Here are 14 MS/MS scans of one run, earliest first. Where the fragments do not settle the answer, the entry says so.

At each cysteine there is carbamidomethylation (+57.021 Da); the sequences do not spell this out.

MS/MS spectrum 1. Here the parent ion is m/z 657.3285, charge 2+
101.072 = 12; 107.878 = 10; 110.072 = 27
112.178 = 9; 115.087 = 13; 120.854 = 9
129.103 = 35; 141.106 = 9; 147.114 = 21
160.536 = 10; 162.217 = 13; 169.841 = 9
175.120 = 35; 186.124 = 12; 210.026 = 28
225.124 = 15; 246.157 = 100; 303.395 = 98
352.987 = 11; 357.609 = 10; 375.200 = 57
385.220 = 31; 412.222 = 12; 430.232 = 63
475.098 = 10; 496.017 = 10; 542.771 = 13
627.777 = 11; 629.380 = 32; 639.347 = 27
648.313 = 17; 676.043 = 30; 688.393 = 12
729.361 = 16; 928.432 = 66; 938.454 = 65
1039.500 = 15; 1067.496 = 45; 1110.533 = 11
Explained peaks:
110.072  H immonium
175.120  y1
246.157  y2
375.200  y3
385.220  b3
542.771  y9(2+)
648.313  parent-NH3(2+)
928.432  y8
938.454  b8
1039.500  a9
1067.496  b9
Ranked matches:
  VERPHFGDEAR isolated at M+1 (prob. 0.99)
Chemical formula: C56H85N19O18
Bonds covered: 5 of 10
Protein match: LP04613p (Dmel\CG10877, Q9VDL4)

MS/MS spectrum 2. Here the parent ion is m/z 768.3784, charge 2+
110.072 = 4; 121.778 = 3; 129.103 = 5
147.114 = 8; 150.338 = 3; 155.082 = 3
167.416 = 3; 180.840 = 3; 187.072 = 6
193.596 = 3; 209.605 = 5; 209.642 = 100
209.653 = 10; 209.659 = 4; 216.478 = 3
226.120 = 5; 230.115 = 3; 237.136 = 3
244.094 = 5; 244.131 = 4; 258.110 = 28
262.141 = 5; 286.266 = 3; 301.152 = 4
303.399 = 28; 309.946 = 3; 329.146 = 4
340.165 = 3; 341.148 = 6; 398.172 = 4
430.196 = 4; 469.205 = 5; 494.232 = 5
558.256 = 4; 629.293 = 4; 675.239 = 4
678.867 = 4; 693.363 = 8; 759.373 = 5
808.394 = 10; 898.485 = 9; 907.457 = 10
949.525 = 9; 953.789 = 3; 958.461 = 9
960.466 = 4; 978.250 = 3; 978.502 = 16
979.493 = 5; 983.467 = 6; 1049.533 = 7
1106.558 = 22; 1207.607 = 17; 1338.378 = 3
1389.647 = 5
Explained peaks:
129.103  y1-H2O
147.114  y1
187.072  b2
230.115  a3
244.131  y2-H2O
258.110  b3
262.141  y2
301.152  a4
329.146  b4
430.196  b5
469.205  b6-H2O
494.232  y4
558.256  b7
629.293  b8
693.363  y6
759.373  parent-H2O(2+)
808.394  y7
907.457  y8
978.502  y9
1049.533  y10
1106.558  y11
1207.607  y12
1389.647  b15
Ranked matches:
  ADAATGAAVDKATMDK (prob. 0.99)
Chemical formula: C62H106N18O25S
Bonds covered: 12 of 15
Protein match: Glutaredoxin-related protein 5, mitochondrial (Grx5, Q8SXQ5)
Peptide ends: one end was not made by the enzyme

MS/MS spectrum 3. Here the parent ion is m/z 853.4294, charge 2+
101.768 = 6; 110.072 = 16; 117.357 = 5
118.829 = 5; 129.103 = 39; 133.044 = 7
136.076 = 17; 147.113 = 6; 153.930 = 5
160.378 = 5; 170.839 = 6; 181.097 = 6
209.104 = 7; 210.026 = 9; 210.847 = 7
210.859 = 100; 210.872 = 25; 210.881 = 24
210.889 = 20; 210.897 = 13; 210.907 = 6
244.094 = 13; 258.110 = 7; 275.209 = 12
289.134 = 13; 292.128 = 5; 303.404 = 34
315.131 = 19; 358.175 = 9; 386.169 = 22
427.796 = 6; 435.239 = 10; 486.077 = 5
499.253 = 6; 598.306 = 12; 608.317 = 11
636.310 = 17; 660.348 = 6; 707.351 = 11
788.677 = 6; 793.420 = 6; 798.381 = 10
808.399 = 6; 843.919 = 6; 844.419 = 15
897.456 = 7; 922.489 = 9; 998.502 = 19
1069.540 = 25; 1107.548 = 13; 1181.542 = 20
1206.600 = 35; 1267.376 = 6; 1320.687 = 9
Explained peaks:
110.072  H immonium
129.103  y1-H2O
133.044  C(cam) immonium
136.076  Y immonium
147.113  y1
209.104  int. HA
244.094  b3
275.209  y2
289.134  int. CK
315.131  b4
358.175  a5
386.169  b5
435.239  y3
499.253  b6
598.306  y4
608.317  a7
636.310  b7
660.348  y11(2+)
707.351  b8
798.381  y6
808.399  b9
843.919  parent-H2O(2+)
844.419  parent-NH3(2+)
897.456  y7
998.502  y8
1069.540  y9
1107.548  b12
1206.600  y10
Ranked matches:
  ADGAAIHATVAEYCKK isolated at M+1 (prob. 0.99)
Chemical formula: C73H117N21O24S
Bonds covered: 12 of 15

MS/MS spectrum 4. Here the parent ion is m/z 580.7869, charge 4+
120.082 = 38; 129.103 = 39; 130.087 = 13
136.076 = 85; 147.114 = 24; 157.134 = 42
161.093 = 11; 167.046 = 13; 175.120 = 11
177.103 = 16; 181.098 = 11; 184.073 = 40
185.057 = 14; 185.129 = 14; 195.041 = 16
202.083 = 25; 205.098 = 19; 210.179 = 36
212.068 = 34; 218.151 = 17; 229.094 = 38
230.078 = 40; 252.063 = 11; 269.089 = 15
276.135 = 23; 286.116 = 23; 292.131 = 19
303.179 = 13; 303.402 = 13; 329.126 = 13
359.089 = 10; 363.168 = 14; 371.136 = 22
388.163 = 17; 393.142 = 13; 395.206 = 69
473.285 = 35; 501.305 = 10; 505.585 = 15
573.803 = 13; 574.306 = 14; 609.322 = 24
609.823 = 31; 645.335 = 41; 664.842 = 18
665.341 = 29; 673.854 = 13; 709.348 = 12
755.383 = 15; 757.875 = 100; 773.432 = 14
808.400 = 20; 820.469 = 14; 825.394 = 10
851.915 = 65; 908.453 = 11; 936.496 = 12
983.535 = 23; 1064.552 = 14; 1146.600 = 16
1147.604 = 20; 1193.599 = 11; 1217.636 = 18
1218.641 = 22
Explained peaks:
120.082  F immonium
136.076  Y immonium
157.134  int. AI-CO
175.120  y1
177.103  int. GF-CO
185.129  int. AI
205.098  int. GF
212.068  b2-NH3
229.094  b2
230.078  int. GDG
269.089  b3-NH3
276.135  int. GFA
286.116  b3
292.131  int. QY
303.179  y3
473.285  y5
505.585  y14(3+)
645.335  y7
709.348  y13(2+)
757.875  y14(2+)
773.432  y8
808.400  y15(2+)
851.915  y16(2+)
908.453  y17(2+)
936.496  y9
1064.552  y10
1193.599  y11
Ranked matches:
  NNGFAISTPSHEQYKGDGIAGR isolated at M+1 (prob. 0.99)
Chemical formula: C99H151N31O34
Bonds covered: 15 of 21
Protein match: 2-oxoisovalerate dehydrogenase subunit alpha (Bckdha, Q9VHB8)

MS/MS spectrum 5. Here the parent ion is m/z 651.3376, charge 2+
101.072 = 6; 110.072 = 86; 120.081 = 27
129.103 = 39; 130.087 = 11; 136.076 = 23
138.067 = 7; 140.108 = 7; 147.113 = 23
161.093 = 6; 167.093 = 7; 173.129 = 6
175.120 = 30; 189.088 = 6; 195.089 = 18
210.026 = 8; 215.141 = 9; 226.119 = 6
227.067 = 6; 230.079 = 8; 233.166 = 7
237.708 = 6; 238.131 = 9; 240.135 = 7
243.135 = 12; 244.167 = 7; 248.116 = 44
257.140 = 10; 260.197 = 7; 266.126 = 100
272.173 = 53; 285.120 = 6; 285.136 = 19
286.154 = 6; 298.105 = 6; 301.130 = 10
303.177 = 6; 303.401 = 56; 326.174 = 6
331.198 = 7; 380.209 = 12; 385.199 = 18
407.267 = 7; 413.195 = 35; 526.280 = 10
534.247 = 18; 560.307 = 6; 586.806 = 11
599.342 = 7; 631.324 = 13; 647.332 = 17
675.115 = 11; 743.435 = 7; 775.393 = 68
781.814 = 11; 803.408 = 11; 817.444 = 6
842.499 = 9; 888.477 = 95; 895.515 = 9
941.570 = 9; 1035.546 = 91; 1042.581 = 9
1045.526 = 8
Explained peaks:
101.072  a2
110.072  H immonium
120.081  F immonium
175.120  y1
238.131  a3
248.116  b3-H2O
257.140  int. HF-CO
266.126  b3
285.136  int. HF
286.154  y2-NH3
303.177  y2
385.199  a4
413.195  b4
526.280  b5
534.247  y4
586.806  y9(2+)
647.332  y5
775.393  y6
888.477  y7
1035.546  y8
Ranked matches:
  GAHFIQLCAQR isolated at M+1 (prob. 0.99)
Chemical formula: C56H89N19O15S
Bonds covered: 8 of 10
Protein match: Probable methylcrotonoyl-CoA carboxylase beta chain, mitochondrial (Mccc2, Q9V9A7)

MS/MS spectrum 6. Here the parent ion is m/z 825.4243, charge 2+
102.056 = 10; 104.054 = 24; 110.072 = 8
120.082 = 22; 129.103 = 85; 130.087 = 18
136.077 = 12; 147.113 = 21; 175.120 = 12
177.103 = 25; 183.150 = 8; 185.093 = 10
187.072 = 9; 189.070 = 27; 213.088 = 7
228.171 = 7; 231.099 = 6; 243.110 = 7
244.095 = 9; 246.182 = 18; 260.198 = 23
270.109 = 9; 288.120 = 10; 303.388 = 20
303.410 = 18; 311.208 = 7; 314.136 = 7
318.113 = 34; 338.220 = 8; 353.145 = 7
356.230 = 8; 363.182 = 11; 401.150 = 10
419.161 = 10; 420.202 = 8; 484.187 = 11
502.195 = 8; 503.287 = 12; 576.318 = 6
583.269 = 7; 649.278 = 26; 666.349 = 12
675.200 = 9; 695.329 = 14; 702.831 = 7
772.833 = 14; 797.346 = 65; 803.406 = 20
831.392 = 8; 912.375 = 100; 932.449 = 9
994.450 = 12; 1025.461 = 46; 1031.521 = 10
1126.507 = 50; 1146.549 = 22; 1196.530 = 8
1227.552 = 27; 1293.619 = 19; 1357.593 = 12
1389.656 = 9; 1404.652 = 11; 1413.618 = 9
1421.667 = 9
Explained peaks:
102.056  E immonium
110.072  H immonium
120.082  F immonium
129.103  y1-H2O
130.087  y1-NH3
136.077  Y immonium
147.113  y1
228.171  b2
260.198  y2
338.220  b3-H2O
356.230  b3
503.287  y4
666.349  y5
695.329  b11(2+)
702.831  y11-NH3(2+)
803.406  y6
932.449  y7
1031.521  y8
1293.619  y10
1389.656  b11
1404.652  y11-NH3
1421.667  y11
Ranked matches:
  KVQFDVEHYNELK isolated at M+1 (prob. 0.99)
Chemical formula: C75H113N19O23
Bonds covered: 9 of 12
Protein match: Calcium uniporter protein, mitochondrial (MCU, Q8IQ70)

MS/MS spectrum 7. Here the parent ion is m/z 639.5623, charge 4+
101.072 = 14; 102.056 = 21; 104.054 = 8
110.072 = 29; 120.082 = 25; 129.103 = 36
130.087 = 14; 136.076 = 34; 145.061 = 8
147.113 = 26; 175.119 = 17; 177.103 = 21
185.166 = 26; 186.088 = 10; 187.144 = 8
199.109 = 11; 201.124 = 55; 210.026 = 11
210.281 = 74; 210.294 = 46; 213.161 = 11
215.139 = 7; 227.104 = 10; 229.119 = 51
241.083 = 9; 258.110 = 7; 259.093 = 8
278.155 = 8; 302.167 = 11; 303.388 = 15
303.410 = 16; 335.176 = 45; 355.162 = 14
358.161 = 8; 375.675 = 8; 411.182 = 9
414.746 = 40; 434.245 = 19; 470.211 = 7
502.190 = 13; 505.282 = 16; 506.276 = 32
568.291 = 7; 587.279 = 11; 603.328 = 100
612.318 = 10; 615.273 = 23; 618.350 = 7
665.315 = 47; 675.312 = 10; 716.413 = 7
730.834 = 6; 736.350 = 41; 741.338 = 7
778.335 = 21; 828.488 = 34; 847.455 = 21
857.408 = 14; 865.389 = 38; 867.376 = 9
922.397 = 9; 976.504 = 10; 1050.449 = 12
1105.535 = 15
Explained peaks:
101.072  Q immonium
102.056  E immonium
104.054  M immonium
110.072  H immonium
136.076  Y immonium
175.119  y1
201.124  a2
229.119  b2
302.167  y5(2+)
355.162  int. PEQ
358.161  b3
506.276  y4
603.328  y5
716.413  y6
847.455  y7
857.408  y14(2+)
976.504  y8
1105.535  y9
Ranked matches:
  VEEPEQKPCTLHEEMLPPAYR isolated at M+2 (prob. 0.98)
Chemical formula: C111H173N29O36S2
Bonds covered: 10 of 20
Protein match: Small ribosomal subunit protein bS6m (mRpS6, Q9VZD5)

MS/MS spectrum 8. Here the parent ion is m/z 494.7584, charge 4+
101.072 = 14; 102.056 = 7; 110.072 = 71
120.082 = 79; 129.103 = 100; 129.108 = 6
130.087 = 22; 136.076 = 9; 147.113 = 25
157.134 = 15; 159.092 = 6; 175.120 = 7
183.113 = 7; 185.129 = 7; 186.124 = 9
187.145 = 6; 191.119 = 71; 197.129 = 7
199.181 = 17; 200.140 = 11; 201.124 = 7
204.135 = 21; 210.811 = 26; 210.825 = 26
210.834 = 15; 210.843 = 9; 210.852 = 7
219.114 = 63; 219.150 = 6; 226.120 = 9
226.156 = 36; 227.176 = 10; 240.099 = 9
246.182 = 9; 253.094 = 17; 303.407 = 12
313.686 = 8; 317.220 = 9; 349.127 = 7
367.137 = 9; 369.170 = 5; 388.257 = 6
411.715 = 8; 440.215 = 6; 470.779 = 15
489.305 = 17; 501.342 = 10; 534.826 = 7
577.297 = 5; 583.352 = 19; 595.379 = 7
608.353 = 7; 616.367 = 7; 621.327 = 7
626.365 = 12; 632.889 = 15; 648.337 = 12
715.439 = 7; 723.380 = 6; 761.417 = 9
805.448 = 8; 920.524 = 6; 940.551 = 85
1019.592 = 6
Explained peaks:
101.072  Q immonium
102.056  E immonium
110.072  H immonium
129.103  y1-H2O
130.087  y1-NH3
147.113  y1
186.124  y2-H2O
204.135  y2
253.094  b2
313.686  y6(2+)
317.220  y3
349.127  b3-H2O
367.137  b3
369.170  b6(2+)
388.257  y4
489.305  y5
608.353  y6-H2O
626.365  y6
Ranked matches:
  HDNKQNIEQEIHTAIGK isolated at M+1 (prob. 0.99)
Chemical formula: C83H135N27O29
Bonds covered: 9 of 16
Protein match: GH07821p (mRpS22, Q9VAY9)

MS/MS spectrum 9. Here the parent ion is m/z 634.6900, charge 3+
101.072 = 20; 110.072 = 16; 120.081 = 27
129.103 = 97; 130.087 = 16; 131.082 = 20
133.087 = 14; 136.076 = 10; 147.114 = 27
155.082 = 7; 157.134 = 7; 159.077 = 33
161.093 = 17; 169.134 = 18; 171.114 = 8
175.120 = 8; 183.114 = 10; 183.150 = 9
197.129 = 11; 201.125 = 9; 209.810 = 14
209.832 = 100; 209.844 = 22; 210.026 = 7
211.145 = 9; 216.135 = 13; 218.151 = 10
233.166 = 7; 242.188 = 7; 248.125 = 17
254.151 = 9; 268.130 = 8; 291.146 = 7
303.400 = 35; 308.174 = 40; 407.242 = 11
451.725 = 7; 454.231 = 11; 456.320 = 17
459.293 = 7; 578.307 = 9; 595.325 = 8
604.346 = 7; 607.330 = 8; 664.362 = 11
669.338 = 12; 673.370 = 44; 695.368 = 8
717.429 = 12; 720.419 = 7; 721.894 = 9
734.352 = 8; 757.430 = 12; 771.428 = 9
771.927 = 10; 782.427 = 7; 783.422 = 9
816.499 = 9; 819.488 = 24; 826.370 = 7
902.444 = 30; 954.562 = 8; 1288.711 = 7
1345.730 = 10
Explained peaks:
110.072  H immonium
161.093  y2
242.188  b2
248.125  y3
595.325  b12(2+)
664.362  b14-H2O(2+)
673.370  b14(2+)
720.419  b7
721.894  b15(2+)
771.428  b16(2+)
771.927  b16(2+) M+1
819.488  b8
1288.711  b13
1345.730  b14
Ranked matches:
  LKVNAGHVPGTDVGPVISAA (prob. 0.99)
Chemical formula: C84H140N24O26
Bonds covered: 10 of 19
Peptide ends: one end was not made by the enzyme

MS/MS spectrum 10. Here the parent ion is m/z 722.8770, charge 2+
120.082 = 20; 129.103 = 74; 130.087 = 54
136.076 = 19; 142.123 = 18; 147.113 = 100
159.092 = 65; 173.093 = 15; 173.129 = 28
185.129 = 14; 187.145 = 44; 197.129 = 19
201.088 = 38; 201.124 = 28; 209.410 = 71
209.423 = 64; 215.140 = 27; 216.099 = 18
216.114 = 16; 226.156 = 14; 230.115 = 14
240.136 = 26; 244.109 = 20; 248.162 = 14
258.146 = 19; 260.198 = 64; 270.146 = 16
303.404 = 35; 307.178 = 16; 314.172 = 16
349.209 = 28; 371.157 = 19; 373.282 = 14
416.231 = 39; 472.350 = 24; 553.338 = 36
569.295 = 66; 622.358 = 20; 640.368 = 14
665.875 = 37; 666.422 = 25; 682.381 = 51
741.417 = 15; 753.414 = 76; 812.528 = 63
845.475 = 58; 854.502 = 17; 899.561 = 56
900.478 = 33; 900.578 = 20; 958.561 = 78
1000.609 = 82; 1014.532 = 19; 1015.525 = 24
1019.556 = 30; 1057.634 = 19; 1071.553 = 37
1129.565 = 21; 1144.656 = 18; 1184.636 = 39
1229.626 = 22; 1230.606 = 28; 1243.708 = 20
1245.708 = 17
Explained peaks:
120.082  F immonium
129.103  y1-H2O
130.087  y1-NH3
136.076  Y immonium
147.113  y1
187.145  a2
197.129  b2-H2O
215.140  b2
248.162  y2
349.209  y3
569.295  y5
682.381  y6
753.414  y7
1014.532  y9
1129.565  y10
1230.606  y11
Ranked matches:
  LTTN[Deamidated]NFALGYTTK (prob. 0.80)
  LTTNN[Deamidated]FALGYTTK (prob. 0.15)
Same sequence; the site is what is uncertain.
Protein match: Voltage-dependent anion-selective channel (porin, Q94920)

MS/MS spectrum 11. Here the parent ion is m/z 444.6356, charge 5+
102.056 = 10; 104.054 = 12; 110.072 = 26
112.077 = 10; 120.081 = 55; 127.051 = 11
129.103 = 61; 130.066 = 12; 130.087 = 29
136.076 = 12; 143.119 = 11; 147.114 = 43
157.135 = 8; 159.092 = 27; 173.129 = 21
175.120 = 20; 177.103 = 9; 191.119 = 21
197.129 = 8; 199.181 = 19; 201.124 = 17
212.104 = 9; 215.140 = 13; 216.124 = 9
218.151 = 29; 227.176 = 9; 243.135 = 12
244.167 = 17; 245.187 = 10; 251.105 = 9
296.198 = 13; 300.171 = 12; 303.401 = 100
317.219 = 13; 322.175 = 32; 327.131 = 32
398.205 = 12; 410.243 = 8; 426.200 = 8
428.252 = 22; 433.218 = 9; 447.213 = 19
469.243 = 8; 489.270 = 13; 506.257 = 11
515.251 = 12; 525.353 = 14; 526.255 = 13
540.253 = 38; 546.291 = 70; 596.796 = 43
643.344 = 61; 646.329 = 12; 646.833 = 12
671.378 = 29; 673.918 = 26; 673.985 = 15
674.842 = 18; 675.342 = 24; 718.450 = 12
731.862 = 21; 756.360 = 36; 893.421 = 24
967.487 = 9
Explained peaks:
102.056  E immonium
110.072  H immonium
120.081  F immonium
129.103  y1-H2O
130.087  y1-NH3
147.114  y1
159.092  W immonium
201.124  y2-NH3
212.104  int. PGG
218.151  y2
300.171  int. WL
317.219  y3
322.175  y7(2+)
327.131  int. PGGD
426.200  int. PGGDV
433.218  b3
447.213  b6(2+)
489.270  y5
540.253  b7(2+)
546.291  y6
596.796  b8(2+)
643.344  y7
646.329  b9(2+)
646.833  b9(2+) M+1
674.842  b10(2+)
675.342  b10(2+) M+1
731.862  b11(2+)
756.360  b5
893.421  b6
Ranked matches:
  FREWHHWLVGNIPGGDVAK isolated at M+1 (prob. 0.99)
Chemical formula: C104H148N30O25
Bonds covered: 14 of 18
Protein match: GH25425p (Dmel\CG6180, Q9VK60)

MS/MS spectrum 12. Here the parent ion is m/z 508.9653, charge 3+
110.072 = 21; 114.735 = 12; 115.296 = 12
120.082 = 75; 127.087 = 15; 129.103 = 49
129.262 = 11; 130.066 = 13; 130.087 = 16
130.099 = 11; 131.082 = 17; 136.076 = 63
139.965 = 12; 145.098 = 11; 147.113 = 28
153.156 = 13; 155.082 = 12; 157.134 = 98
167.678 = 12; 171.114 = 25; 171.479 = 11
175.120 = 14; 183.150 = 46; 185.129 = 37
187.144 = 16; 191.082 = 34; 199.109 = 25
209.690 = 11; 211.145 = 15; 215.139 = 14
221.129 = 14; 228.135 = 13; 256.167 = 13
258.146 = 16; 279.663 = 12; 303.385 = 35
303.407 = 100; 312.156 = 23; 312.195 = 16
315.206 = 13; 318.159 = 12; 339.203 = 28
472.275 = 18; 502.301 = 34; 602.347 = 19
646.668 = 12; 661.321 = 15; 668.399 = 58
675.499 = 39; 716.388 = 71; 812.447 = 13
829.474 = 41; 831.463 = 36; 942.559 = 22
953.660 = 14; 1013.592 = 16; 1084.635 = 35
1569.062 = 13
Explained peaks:
129.103  y1-H2O
130.087  y1-NH3
147.113  y1
171.114  a2
199.109  b2
256.167  int. AAL
312.195  b3
315.206  y3
339.203  int. PLQ
602.347  y5
716.388  y6
812.447  y7-NH3
829.474  y7
942.559  y8
1013.592  y9
1084.635  y10
Ranked matches:
  TPLQAALLNMRPAK isolated at M+1 (prob. 0.99)
Chemical formula: C67H118N20O18S
Bonds covered: 10 of 13
Protein match: Probable 2-oxoadipate dehydrogenase complex component E1 homolog (Oadh, Q9VA02)

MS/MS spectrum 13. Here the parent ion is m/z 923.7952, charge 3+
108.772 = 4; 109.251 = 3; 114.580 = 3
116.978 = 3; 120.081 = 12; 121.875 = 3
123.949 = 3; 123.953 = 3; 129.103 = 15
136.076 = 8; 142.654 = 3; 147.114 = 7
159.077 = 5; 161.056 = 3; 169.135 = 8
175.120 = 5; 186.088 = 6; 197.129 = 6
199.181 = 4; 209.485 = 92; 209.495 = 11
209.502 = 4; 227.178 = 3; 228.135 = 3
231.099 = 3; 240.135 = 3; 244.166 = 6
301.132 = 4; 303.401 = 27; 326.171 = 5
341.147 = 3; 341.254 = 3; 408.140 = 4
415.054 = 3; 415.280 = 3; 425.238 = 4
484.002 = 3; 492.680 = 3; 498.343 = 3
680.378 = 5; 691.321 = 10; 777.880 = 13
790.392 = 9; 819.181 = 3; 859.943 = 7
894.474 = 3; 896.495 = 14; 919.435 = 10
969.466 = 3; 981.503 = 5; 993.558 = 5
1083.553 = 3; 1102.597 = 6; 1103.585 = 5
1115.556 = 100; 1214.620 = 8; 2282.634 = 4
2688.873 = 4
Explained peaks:
120.081  F immonium
175.120  y1
326.171  int. PVE
425.238  int. VPVE
680.378  b6
691.321  y6
777.880  b15(2+)
790.392  y7
919.435  y8
981.503  b9
1115.556  y10
1214.620  y11
Ranked matches:
  KVGTFFTEATESANAVPVEVMAENAR isolated at M+1 (prob. 0.90)
Chemical formula: C120H190N32O41S
Bonds covered: 8 of 25
Protein match: Delta-1-pyrroline-5-carboxylate synthase (P5CS, Q9VNW6)

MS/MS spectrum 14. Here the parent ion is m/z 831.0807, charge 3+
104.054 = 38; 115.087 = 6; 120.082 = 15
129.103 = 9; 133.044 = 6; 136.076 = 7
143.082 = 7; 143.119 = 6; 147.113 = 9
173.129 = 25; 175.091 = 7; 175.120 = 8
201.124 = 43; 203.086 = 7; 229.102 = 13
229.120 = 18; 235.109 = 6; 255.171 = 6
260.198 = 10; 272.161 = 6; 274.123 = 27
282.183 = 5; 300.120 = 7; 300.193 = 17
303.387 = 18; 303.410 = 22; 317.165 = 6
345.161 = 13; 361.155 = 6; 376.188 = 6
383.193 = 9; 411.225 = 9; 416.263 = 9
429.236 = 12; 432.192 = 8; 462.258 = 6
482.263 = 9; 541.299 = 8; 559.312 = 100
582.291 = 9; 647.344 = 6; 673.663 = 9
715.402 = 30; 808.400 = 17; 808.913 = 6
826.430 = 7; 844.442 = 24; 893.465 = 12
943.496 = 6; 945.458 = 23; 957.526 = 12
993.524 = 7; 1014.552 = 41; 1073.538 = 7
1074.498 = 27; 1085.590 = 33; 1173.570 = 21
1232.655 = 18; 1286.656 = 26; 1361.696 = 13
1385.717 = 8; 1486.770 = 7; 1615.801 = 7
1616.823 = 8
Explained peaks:
104.054  M immonium
115.087  a2
133.044  C(cam) immonium
136.076  Y immonium
143.082  b2
175.120  y1
272.161  int. TVA
274.123  b3
317.165  a4
345.161  b4
361.155  int. CTV
416.263  y3
429.236  int. VETV
432.192  int. ACTV
808.400  y6
893.465  y15(2+)
945.458  y7
993.524  y17(2+)
1073.538  y18(2+)
1074.498  y8
1173.570  y9
1286.656  y10
1385.717  y11
1486.770  y12
1615.801  y13
Ranked matches:
  AAMACTVAVETVIVEHYNDQLR isolated at M+1 (prob. 0.99)
Chemical formula: C106H172N30O35S2
Bonds covered: 15 of 21
Protein match: 5-demethoxyubiquinone hydroxylase, mitochondrial (Coq7, Q9W3W4)

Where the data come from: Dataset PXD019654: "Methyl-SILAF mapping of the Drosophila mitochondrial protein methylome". Sample source (organism): Drosophila melanogaster. The study maps mitochondrial protein methylation in Drosophila larvae using stable isotope labelling of amino acids in flies (methyl-SILAF) on holidic food. These runs appear to test whether folate species contribute methyl groups to proteins: larvae were fed heavy-labelled serine and total lysates were compared with a background run. Digestion: trypsin. Peptide fragmentation: HCD.